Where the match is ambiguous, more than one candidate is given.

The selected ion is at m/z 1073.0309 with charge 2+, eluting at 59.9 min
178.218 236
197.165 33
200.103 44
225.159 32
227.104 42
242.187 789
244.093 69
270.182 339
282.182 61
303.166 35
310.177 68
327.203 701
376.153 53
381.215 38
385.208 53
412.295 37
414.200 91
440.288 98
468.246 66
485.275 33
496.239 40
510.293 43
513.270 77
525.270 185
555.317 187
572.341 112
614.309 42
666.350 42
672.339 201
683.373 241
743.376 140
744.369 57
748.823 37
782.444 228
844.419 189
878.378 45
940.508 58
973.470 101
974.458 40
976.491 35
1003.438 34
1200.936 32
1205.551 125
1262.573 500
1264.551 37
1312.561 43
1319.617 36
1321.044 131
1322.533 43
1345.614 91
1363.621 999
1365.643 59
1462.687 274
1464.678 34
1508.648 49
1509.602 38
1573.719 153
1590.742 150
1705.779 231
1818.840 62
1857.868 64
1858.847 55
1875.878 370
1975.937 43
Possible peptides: {"(cam)-IVGLDQVTGMTETAFGSAYK": 0.60, "another sequence or form": 0.40}
Assignments:
178.218 236 ?
197.165 33 ?
200.103 44 ?
225.159 32 ?
227.104 42 ?
242.187 789 a(2)+
244.093 69 int. DQ
270.182 339 b(2)+
282.182 61 ?
303.166 35 ?
310.177 68 y(2)+
327.203 701 b(3)+
376.153 53 ?
381.215 38 y(3)+
385.208 53 int. VGLD
412.295 37 a(4)+
414.200 91 int. GLDQ
440.288 98 b(4)+
468.246 66 y(4)+
485.275 33 ?
496.239 40 ?
510.293 43 ?
513.270 77 ?
525.270 185 y(5)+
555.317 187 b(5)+
572.341 112 ?
614.309 42 ?
666.350 42 b(6)-NH3+
672.339 201 y(6)+
683.373 241 b(6)+
743.376 140 y(7)+
744.369 57 ?
748.823 37 ?
782.444 228 b(7)+
844.419 189 y(8)+
878.378 45 ?
940.508 58 b(9)+
973.470 101 y(9)+
974.458 40 ?
976.491 35 ?
1003.438 34 ?
1200.936 32 ?
1205.551 125 y(11)+
1262.573 500 y(12)+
1264.551 37 ?
1312.561 43 ?
1319.617 36 ?
1321.044 131 ?
1322.533 43 ?
1345.614 91 y(13)-H2O+
1363.621 999 y(13)+
1365.643 59 ?
1462.687 274 y(14)+
1464.678 34 ?
1508.648 49 ?
1509.602 38 ?
1573.719 153 y(15)-NH3+
1590.742 150 y(15)+
1705.779 231 y(16)+
1818.840 62 y(17)+
1857.868 64 y(18)-H2O+
1858.847 55 y(18)-NH3+
1875.878 370 y(18)+
1975.937 43 ?

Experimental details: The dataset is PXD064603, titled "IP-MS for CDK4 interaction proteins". The sample under study is from Homo sapiens. Sample conditions: strain: HEK-293T; material: cells; genotype: Flag-CDK4 overexpression; treatment: anti-Flag immunoprecipitation; time: 48 h after transfection; extract: Flag M2-agarose pull-down, SDS-PAGE. The proteins were cleaved with trypsin. Instrument = Orbitrap Fusion Lumos; fragmentation = HCD.